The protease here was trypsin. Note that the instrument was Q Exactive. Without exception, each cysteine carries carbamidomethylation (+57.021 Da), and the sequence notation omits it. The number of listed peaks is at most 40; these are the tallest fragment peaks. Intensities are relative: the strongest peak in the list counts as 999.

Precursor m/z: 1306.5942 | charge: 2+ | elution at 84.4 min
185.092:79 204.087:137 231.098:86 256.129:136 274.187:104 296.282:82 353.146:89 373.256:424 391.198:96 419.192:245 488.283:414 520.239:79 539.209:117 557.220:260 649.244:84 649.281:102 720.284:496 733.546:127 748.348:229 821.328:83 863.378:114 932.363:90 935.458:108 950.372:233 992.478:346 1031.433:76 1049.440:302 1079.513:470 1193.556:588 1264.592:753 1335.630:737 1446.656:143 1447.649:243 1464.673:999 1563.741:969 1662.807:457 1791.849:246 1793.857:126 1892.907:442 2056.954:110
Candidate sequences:
  ADDPSAYTEVVEAANSGGNFEDVVR (prob. 0.99)
Molecular formula: C110H166N30O44 | Precursor mass error: +2.5 ppm | Share of listed intensity explained: 89% | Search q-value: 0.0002 | Residues the ladder does not order: A1-A6, G18-E21, V24-R25
Marked peaks:
185.092 79 int PS
204.087 137 unknown
231.098 86 int TE
256.129 136 int PSA
274.187 104 y2
296.282 82 unknown
353.146 89 unknown
373.256 424 y3
391.198 96 unknown
419.192 245 int PSAY
488.283 414 y4
520.239 79 int PSAYT
539.209 117 b6-H2O
557.220 260 b6
649.244 84 unknown
649.281 102 int PSAYTE
720.284 496 b7
733.546 127 unknown
748.348 229 unknown
821.328 83 b8
863.378 114 unknown
932.363 90 b9-H2O
935.458 108 y8
950.372 233 b9
992.478 346 y9
1031.433 76 b10-H2O
1049.440 302 b10
1079.513 470 y10
1193.556 588 y11
1264.592 753 y12
1335.630 737 y13
1446.656 143 y14-H2O
1447.649 243 y14-NH3
1464.673 999 y14
1563.741 969 y15
1662.807 457 y16
1791.849 246 y17
1793.857 126 unknown
1892.907 442 y18
2056.954 110 unknown